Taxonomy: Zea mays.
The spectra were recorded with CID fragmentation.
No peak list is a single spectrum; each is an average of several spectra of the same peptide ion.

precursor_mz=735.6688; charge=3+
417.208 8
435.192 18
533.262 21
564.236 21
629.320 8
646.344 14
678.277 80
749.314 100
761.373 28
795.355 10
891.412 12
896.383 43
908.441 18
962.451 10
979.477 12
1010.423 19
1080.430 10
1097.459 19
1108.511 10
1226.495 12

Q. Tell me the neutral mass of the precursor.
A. 2203.985 Da, obtained as 3 × (m/z − 1.00728).

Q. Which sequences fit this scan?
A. ALYNALDFAESNFANEMER (0.99)

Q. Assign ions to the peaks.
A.
749.314,y6
678.277,y5
896.383,y7
761.373,b7
533.262,b5
564.236,y4
1097.459,y9
1010.423,y8
908.441,b8
435.192,y3
646.344,b6
891.412,b8-NH3
979.477,b9
1226.495,y10
962.451,b9-NH3
1080.430,y9-NH3
1108.511,b10
629.320,b6-NH3

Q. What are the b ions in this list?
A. b5, b6, b7, b8, b9 and b10.